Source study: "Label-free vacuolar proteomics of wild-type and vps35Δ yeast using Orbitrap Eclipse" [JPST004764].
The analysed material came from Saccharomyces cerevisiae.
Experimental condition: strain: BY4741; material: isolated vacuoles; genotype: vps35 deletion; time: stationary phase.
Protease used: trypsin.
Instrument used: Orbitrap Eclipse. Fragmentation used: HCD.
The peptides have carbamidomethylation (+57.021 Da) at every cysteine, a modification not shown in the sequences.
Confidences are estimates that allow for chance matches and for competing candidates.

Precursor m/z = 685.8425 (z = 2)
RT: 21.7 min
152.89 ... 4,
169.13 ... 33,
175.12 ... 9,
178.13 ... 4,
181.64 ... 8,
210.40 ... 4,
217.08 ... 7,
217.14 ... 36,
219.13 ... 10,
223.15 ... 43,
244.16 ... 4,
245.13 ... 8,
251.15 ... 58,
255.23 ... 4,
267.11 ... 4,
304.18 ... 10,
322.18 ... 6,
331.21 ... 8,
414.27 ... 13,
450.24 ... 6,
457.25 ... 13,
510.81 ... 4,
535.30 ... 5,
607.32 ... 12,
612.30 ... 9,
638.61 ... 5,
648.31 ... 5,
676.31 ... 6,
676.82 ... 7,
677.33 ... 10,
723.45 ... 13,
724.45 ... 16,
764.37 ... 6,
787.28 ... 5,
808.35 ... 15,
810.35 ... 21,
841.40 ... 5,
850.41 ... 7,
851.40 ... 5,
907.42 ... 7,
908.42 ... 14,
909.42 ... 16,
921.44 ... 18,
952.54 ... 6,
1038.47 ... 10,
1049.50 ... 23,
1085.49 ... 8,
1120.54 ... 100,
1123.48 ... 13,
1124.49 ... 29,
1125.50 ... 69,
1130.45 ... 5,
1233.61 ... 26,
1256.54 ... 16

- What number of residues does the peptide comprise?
  It contains 12 residues.

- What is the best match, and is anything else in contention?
  1) HLAQAQDFEGVR - 0.99

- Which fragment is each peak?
  175.12 is y1 | 223.15 is a2 | 251.15 is b2 | 304.18 is b3-H2O | 322.18 is b3 | 331.21 is y3 | 450.24 is b4 | 607.32 is y5 | 677.33 is prec-NH3++ | 764.37 is b7 | 850.41 is y7 | 921.44 is y8 | 1049.50 is y9 | 1120.54 is y10 | 1233.61 is y11

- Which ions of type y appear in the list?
  y1, y3, y5, y7, y8, y9, y10 and y11.

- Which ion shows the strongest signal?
  m/z 1120.54: y10, the last 10 residues (AQAQDFEGVR), charge 1+.